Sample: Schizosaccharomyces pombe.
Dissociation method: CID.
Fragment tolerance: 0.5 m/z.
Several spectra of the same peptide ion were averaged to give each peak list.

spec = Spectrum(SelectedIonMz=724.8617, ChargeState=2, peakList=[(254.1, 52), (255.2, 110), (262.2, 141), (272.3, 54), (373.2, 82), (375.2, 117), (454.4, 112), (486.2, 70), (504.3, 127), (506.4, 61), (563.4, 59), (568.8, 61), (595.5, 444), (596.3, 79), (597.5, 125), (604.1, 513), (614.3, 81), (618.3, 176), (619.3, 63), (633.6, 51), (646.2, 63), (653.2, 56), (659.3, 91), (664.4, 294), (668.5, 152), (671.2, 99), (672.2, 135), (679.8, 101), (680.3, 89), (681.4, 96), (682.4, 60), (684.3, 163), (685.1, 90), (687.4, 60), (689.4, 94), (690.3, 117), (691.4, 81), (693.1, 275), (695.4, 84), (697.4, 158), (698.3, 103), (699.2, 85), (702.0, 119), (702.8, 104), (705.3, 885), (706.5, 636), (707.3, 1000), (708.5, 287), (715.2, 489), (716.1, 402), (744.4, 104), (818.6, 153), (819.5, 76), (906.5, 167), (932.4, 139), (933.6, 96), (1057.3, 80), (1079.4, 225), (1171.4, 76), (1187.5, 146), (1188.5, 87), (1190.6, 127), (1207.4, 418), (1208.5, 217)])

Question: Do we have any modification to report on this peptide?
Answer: Yes. Mods: oxidation on M4.

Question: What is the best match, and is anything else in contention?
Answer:
#1 IQQM(ox)NLSNELSR, probability 0.99

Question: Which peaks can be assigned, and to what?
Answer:
* 262.2 = y2
* 375.2 = y3
* 504.3 = y4
* 618.3 = y5
* 705.3 = y6
* 818.6 = y7
* 932.4 = y8
* 1079.4 = y9
* 1207.4 = y10
* 604.1 = y10 2+
* 668.5 = y11 2+
* 744.4 = b6
* 1187.5 = b10
* 486.2 = y4-H2O
* 687.4 = y6-H2O
* 595.5 = y10-H2O 2+
* 614.3 = b5-NH3
* 619.3 = y5 M+1
* 819.5 = y7 M+1
* 933.6 = y8 M+1
* 1188.5 = b10 M+1
* 1208.5 = y10 M+1

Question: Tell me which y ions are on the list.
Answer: y2, y3, y4, y5, y6, y7, y8, y9, y10 and y11.